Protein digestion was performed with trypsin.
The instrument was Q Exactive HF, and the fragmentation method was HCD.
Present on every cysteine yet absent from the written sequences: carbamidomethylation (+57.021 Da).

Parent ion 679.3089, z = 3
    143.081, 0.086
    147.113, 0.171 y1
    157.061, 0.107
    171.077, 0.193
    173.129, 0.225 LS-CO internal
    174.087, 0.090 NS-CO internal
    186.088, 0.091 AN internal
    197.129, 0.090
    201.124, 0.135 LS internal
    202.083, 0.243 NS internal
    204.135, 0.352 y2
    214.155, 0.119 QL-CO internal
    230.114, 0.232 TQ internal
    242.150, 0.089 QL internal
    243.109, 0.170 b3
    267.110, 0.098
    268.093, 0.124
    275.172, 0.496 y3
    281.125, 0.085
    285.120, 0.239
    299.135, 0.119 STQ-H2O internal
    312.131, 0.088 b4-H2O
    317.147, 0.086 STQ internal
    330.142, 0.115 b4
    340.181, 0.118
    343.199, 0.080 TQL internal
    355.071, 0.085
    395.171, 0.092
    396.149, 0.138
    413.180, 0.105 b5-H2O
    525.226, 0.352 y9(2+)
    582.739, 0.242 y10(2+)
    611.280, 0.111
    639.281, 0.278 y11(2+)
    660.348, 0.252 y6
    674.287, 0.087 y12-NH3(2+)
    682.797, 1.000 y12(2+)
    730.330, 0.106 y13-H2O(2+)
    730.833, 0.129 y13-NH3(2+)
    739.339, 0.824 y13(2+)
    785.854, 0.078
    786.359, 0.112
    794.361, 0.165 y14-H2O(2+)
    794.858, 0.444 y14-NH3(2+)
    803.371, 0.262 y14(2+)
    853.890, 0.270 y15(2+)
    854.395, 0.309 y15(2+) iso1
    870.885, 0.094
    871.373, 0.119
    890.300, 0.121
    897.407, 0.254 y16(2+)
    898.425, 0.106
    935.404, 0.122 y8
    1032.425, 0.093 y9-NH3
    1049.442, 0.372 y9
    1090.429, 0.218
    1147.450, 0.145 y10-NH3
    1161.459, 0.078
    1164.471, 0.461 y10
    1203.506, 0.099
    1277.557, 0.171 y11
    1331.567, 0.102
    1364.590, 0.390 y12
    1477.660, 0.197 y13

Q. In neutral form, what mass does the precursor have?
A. Multiplying (m/z − 1.00728) by 3 gives a neutral mass of 2034.905 Da.

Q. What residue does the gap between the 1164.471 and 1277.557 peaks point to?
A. Taking the difference yields 113.086, in agreement with leucine or isoleucine (L/I), residue mass 113.084.

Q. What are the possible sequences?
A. GANSTQLSIDNCDRNDAGK (firm)

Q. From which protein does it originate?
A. Titin (A0A480SN35), residues 18849 to 18867; number of other genes with the same peptide: 19.

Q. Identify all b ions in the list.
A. b3 and b4.

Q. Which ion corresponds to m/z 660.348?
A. The ion at m/z 660.348 is y6, corresponding to the last 6 residues (RNDAGK), charge 1+.